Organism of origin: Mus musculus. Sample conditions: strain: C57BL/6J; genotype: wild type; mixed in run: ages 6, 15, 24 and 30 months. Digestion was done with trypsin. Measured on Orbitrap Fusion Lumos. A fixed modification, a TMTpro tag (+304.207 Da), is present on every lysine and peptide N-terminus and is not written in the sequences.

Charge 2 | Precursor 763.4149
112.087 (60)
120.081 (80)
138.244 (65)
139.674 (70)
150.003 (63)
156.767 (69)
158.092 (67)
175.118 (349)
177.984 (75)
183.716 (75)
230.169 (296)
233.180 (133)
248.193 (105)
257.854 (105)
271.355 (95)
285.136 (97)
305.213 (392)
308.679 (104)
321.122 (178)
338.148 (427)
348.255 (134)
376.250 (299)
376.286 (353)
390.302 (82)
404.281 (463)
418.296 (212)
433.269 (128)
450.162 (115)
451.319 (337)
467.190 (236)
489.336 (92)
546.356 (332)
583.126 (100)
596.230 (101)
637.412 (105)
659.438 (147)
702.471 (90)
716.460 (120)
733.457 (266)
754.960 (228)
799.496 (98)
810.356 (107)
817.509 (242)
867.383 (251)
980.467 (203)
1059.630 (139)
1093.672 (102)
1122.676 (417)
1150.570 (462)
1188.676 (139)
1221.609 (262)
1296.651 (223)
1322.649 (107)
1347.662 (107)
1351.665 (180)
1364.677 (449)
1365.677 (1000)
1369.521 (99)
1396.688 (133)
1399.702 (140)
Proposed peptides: {"AGLLGTLEEM[Dioxidation]R": "90%"}
Modifications: dioxidation on M10
Calculated monoisotopic mass: 1524.8142 Da
Error: +0.7 ppm
Share of listed intensity explained: 40%
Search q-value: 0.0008
Order taken from the database: none
Interpreted peaks: [(112.09, "imm. R-NH3"), (158.09, "y1-NH3+"), (175.12, "y1+"), (305.21, "cleaved tag"), (321.12, "y2-NH3+"), (338.15, "y2+"), (348.26, "a1+"), (376.25, "b1+"), (433.27, "b2+"), (450.16, "y3-NH3+"), (467.19, "y3+"), (546.36, "b3+"), (596.23, "y4+"), (659.44, "b4+"), (716.46, "b5+"), (799.50, "b6-H2O+"), (810.36, "y6+"), (817.51, "b6+"), (867.38, "y7+"), (980.47, "y8+"), (1059.63, "b8+"), (1150.57, "y10+"), (1188.68, "b9+")]